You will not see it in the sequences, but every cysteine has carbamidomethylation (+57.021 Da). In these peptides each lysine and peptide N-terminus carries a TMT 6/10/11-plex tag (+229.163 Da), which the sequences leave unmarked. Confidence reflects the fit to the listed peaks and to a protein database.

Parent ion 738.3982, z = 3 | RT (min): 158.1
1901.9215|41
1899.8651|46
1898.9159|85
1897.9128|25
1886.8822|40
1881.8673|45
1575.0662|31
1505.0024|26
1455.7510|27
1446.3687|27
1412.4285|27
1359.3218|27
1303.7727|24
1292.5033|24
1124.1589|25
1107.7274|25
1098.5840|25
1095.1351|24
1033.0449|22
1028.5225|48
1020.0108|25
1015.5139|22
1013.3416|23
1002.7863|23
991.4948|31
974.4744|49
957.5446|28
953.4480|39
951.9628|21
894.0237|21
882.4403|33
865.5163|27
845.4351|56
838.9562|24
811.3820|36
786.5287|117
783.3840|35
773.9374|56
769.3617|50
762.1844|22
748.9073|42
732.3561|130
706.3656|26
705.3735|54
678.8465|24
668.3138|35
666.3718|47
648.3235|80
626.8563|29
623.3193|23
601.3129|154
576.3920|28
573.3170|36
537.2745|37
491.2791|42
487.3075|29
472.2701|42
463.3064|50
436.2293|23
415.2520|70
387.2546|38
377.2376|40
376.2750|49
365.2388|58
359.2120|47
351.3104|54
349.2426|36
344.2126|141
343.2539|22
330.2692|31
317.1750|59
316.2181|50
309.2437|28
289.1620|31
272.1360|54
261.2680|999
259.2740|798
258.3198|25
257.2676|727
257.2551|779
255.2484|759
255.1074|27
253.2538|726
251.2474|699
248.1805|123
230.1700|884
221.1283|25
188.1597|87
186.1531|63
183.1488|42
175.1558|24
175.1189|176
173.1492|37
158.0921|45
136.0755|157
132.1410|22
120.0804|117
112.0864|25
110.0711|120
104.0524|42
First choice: NAGEMIEKLTMTFNR
Chance of being right: 90%
Runners-up: none
PTMs: only the fixed ones | Chemical formula: C90[13C]8H163N23[15N]2O28S2 | Precursor mass error: -1.0 ppm | Backbone bonds with an ion: 14 of 14 | From protein: ATP synthase subunit gamma (MGAL_10B036546, A0A8B6GU32) | Protein positions: 255-269 | Observed mass: 2212.173 Da | Order not shown by the fragments: none
Fragment matches: y1 at 175.1189, y2 at 289.1620, y3 at 436.2293, y4 at 537.2745, y5 at 668.3138, y6 at 769.3617, y7 at 882.4403, b1 at 344.2126, b2 at 415.2520, b3 at 472.2701, b4 at 601.3129, b5 at 732.3561, b6 at 845.4351, b7 at 974.4744, b8^2 at 666.3718, b11^2 at 838.9562, y1-17 at 158.0921, y2-17 at 272.1360, a1 at 316.2181, a2 at 387.2546, a4 at 573.3170, immonium M at 104.0524, immonium R-17 at 112.0864, immonium F at 120.0804, cleaved tag at 230.1700

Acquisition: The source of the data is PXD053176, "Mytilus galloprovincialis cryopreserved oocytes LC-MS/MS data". Taxonomy: Mytilus galloprovincialis. Recorded for this sample: material: oocytes; multiplexed conditions: seawater control, DMSO 1.5 M, ethylene glycol 1.5 M, each cryoprotectant with flash freezing or monitored slow freezing; fraction: 8. Peptides were produced with trypsin as the protease. Instrument: LTQ Orbitrap Elite.